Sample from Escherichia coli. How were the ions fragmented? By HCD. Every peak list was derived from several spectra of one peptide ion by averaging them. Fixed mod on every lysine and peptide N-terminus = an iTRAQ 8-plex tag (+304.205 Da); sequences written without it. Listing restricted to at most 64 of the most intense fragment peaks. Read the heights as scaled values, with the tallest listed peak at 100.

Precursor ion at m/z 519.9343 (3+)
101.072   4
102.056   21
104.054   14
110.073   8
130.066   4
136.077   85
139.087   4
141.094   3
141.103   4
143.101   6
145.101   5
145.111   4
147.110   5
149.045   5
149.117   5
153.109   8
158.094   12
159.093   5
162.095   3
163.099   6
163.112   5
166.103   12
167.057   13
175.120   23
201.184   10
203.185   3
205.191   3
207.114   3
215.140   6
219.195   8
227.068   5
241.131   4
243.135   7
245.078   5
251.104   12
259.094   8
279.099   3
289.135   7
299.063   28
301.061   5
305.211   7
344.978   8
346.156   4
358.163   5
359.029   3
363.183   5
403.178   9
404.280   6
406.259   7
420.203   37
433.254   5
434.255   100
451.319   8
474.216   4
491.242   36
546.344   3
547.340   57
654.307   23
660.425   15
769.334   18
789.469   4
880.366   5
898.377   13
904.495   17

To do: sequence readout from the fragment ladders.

For precursor m/z 519.9343 and charge 3+: neutral mass 1556.781 Da.

y ions in order from the C-terminus, measured from water plus a proton (19.018):
y1 175.120: +156.102 = R
y3 363.183: +188.063 = a mass that would fit G + M, or S + T
y4 420.203: +57.020 = G
y5 491.242: +71.039 = A
y6 654.307: +163.065 = Y
y7 769.334: +115.027 = D
y8 898.377: +129.043 = E
Taking the last y ion from MH+ leaves 659.41 = a gap of unknown composition

The b series goes from the N-terminus, and its starting value is a proton (1.007):
b1 434.255: +433.248 = E with the terminal +304.21
b2 547.340: +113.085 = L/I
b3 660.425: +113.085 = L/I
b4 789.469: +129.044 = E
b5 904.495: +115.026 = D

That gives ELLEDYAG[188.063]R; these steps do not settle the rest. Each L may be isoleucine.

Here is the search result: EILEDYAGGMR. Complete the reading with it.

188.063 Da is GM, whose residues add up to 188.062.
The peptide's calculated mass is 1556.781 Da.

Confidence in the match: very strong, 99%
Interpreted peaks: [(102.06, "immonium E"), (104.05, "immonium M"), (136.08, "immonium Y"), (158.09, "y1-NH3"), (175.12, "y1"), (215.14, "int(LE-CO)"), (227.07, "int(ED-H2O)"), (243.14, "int(LE)"), (245.08, "int(ED)"), (251.10, "int(DY-CO)"), (279.10, "int(DY)"), (289.14, "y2-NH3"), (305.21, "tag ion"), (346.16, "y3-NH3"), (358.16, "int(LED)"), (363.18, "y3"), (403.18, "y4-NH3"), (406.26, "a1"), (420.20, "y4"), (434.26, "b1"), (474.22, "y5-NH3"), (491.24, "y5"), (547.34, "b2"), (654.31, "y6"), (660.43, "b3"), (769.33, "y7"), (789.47, "b4"), (880.37, "y8-H2O"), (898.38, "y8"), (904.50, "b5")]